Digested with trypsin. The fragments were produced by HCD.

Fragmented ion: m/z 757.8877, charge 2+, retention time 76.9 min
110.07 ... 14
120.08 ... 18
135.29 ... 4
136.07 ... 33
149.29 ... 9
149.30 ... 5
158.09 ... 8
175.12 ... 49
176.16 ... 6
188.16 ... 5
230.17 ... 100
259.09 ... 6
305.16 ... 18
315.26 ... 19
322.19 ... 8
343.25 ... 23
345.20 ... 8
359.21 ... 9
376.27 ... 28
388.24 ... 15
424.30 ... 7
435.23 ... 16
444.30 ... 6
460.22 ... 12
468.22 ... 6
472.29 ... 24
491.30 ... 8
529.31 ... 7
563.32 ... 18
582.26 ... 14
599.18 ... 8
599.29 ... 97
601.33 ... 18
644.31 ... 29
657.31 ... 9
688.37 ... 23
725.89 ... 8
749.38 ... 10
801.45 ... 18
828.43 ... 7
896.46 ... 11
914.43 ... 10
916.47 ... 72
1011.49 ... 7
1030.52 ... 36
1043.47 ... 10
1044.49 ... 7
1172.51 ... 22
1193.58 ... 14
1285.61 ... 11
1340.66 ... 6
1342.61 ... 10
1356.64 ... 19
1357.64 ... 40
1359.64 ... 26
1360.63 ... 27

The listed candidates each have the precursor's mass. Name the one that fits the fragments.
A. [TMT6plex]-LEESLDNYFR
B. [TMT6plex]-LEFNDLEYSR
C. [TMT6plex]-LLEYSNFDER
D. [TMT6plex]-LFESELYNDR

Candidate A.

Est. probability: 0.99
Peak identities:
120.08	F immonium
136.07	Y immonium
158.09	y1-NH3
175.12	y1
230.17	cleaved tag
259.09	int. EE
305.16	y2-NH3
315.26	a1
322.19	y2
343.25	b1
444.30	a2
468.22	y3-NH3
472.29	b2
582.26	y4-NH3
599.29	y4
601.33	b3
688.37	b4
801.45	b5
914.43	y7
916.47	b6
1030.52	b7
1043.47	y8
1172.51	y9
1193.58	b8
1340.66	b9